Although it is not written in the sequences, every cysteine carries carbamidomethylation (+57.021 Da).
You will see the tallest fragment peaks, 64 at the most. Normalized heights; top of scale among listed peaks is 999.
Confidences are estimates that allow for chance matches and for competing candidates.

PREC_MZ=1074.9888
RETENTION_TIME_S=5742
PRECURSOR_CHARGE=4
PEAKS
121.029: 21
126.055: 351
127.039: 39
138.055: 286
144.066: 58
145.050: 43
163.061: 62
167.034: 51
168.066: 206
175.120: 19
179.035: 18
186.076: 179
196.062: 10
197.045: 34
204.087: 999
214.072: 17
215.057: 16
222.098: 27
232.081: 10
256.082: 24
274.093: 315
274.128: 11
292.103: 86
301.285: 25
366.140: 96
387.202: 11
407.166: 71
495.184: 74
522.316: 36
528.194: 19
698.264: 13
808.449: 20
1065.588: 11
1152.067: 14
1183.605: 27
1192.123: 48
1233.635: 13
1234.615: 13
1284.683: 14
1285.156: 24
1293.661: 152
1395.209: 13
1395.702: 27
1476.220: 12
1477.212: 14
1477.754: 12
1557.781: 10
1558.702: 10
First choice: unidentified
Precursor neutral mass: 4295.926 Da

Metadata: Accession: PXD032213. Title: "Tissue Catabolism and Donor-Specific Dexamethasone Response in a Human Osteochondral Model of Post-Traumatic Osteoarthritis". The sample derives from Homo sapiens. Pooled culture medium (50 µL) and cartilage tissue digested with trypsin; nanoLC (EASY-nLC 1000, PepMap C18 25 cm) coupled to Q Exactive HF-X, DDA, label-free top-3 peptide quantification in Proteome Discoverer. Experimental condition: material: articular cartilage; clinical group: normal (Collins grade 0-1); treatment: no treatment; time: 21 days culture; medium: low-glucose phenol red-free DMEM. The enzyme used for digestion was trypsin. Measured on Q Exactive HF-X (HCD).